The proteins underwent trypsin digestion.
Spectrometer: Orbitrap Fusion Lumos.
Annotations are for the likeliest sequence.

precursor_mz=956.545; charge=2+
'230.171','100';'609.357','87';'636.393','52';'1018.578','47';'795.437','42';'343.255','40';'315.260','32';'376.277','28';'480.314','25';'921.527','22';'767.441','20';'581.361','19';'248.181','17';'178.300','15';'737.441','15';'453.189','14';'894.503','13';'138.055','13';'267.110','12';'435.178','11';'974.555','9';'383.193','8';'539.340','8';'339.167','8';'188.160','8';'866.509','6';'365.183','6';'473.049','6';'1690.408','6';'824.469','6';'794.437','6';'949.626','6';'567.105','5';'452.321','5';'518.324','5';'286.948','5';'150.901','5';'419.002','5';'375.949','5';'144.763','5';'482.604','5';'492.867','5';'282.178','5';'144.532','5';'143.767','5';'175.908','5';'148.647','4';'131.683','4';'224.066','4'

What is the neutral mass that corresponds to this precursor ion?
From (m/z − 1.00728) × 2 we get 1911.075 Da.

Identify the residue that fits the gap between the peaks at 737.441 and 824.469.
Spacing 87.028 -> serine (S), residue mass 87.032.

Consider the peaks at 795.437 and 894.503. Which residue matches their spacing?
Difference 99.066, in line with valine (V) (residue mass 99.068).

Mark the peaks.
* 376.277 = y1 +K[+229.1629]
* 539.340 = y2 +Y
* 636.393 = y3 +P
* 737.441 = y4 +T
* 824.469 = y5 +S
* 921.527 = y6 +P
* 1018.578 = y7 +P
* 343.255 = b1 +[+229.1629]-I
* 480.314 = b2 +H
* 609.357 = b3 +E
* 795.437 = b4 +W
* 894.503 = b5 +V
* 315.260 = a1
* 452.321 = a2
* 581.361 = a3
* 767.441 = a4
* 866.509 = a5
* 267.110 = internal-HE
* 383.193 = internal-PPST
* 435.178 = internal-HEW-H2O
* 453.189 = internal-HEW
* 230.171 = tag ion

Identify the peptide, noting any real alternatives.
[+229.1629]-IHEWVPPSTPYK[+229.1629]
Probability correct: 0.99

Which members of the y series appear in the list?
y1, y2, y3, y4, y5, y6 and y7.

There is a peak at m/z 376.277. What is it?
The ion y1 accounts for m/z 376.277: the last residue (K), charge 1+.

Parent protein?
NADH dehydrogenase [ubiquinone] 1 alpha subcomplex subunit 12 (Ndufa12, Q7TMF3), residues 134 to 145.